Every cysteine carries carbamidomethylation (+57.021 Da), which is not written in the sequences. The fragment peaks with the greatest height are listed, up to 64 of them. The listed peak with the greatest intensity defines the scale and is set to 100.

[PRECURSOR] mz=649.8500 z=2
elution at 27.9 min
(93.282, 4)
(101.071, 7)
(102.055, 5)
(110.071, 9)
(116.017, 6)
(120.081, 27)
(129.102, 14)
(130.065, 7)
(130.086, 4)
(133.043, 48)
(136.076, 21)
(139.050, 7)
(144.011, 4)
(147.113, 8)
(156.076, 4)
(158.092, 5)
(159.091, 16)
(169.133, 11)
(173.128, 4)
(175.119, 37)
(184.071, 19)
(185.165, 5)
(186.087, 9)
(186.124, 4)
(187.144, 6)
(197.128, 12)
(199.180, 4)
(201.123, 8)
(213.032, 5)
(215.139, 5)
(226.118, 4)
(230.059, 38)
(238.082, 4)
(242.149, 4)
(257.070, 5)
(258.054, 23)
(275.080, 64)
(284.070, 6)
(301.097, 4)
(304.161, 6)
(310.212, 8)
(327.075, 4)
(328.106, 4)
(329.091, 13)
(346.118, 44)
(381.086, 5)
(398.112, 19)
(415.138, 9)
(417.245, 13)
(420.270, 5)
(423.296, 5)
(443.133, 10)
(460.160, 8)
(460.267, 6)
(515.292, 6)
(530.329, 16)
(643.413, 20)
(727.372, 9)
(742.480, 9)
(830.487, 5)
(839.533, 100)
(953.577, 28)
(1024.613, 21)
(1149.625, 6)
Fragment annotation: 175.119 [y1+], 304.161 [y2+], 417.245 [y3+], 530.329 [y4+], 643.413 [y5+], 742.480 [y6+], 839.533 [y7+], 420.270 [y7++], 953.577 [y8+], 1024.613 [y9+], 275.080 [b2+], 346.118 [b3+], 460.160 [b4+], 158.092 [y1-NH3+], 257.070 [b2-H2O+], 258.054 [b2-NH3+], 328.106 [b3-H2O+], 329.091 [b3-NH3+], 443.133 [b4-NH3+], 133.043 [a1+], 169.133 [int(PV-CO)], 186.087 [int(NA)], 197.128 [int(PV)], 310.212 [int(PVL)], 423.296 [int(PVLL)], 102.055 [E immonium]
Suggested sequence: CNANPVLLLER, high
Intensity explained: 62% | Bond coverage: 9 of 10 | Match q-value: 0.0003

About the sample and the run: The peptides come from proteins digested with trypsin. The instrument in this experiment was Q Exactive; ions were fragmented by HCD.